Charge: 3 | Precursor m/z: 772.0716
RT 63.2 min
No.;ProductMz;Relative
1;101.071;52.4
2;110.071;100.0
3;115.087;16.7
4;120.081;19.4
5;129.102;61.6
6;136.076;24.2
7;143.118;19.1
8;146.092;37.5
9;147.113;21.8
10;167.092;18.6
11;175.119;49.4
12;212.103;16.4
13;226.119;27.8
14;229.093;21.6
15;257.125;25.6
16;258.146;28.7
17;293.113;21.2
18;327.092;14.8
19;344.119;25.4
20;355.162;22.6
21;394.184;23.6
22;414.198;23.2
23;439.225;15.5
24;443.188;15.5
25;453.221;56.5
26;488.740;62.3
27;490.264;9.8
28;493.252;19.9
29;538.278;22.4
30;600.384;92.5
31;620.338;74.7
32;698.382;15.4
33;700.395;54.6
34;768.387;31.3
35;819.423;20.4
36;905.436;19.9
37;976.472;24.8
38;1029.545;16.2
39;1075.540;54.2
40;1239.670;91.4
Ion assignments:
101.071 a1
110.071 immonium H
120.081 immonium F
129.102 y1-H2O
147.113 y1
226.119 int(PQ)
257.125 b2
258.146 y2-NH3
355.162 int(PQE)
394.184 b3
453.221 b7++
488.740 b8++
490.264 y4
493.252 b4
538.278 b9++
620.338 y11++
700.395 y6
768.387 b6
905.436 b7
976.472 b8
1029.545 y18++
1075.540 b9
1239.670 y11
Candidates, best first:
1) [Carbamidomethyl]-AQHVFQHAVPQEGKPITNQK	60%
Measured neutral mass: 2313.193 Da

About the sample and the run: Material from Homo sapiens was analysed. The sample: material: skin stratum corneum (tape strip); clinical group: actinic keratosis lesion. Proteins were subjected to digestion with trypsin. Instrument: Q Exactive, HCD.